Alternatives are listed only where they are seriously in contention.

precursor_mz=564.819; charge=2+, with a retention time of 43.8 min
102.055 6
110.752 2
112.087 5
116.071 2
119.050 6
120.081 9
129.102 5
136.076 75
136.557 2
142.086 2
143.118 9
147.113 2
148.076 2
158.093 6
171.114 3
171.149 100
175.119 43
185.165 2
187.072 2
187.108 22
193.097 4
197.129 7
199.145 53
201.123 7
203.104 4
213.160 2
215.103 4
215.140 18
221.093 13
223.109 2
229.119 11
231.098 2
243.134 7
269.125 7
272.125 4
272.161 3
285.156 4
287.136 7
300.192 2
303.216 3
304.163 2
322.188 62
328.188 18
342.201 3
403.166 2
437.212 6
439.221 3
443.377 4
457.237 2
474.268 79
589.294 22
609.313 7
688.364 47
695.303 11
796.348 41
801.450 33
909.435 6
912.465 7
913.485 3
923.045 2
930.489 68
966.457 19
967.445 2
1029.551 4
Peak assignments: 175.119 y1; 304.163 y2; 474.268 y4; 589.294 y5; 688.364 y6; 801.450 y7; 930.489 y8; 1029.551 y9; 199.145 b2; 328.188 b3; 158.093 y1-17; 287.136 y2-17; 457.237 y4-17; 171.149 a2; 300.192 a3; 143.118 internal GI-28; 171.114 internal GI; 185.165 internal IV-28; 187.108 internal VD-28; 201.123 internal VE-28; 213.160 internal IV; 215.103 internal VD; 215.140 internal EI-28; 229.119 internal VE; 243.134 internal EI; 272.125 internal VDG; 342.201 internal VEI; 102.055 Imm-E; 112.087 Imm-R-17
Candidates: {"VVEIVDGIER": 0.99}
Chemical formula: C49H85N13O17
Calculated monoisotopic mass: 1127.6186 Da
From protein: ATP-dependent 6-phosphofructokinase (pfkA, A0AA87TGX3)
Residues: 161-170
Order not fixed by the main ion series: G7-I8
Probable second peptide in the scan: YGITEEDFR (2+), giving 221.093 b2; 322.188 y2; 437.212 y3; 695.303 y5; 796.348 y6; 909.435 y7; 966.457 y8

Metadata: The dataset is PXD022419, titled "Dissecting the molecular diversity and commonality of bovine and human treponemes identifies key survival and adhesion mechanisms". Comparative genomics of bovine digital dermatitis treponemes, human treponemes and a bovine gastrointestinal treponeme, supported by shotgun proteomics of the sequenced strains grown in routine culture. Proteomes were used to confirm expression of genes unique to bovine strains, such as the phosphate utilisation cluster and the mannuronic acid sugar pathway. Experimental condition: material: cell pellet. Enzyme used for proteolysis: trypsin. Run on Q Exactive.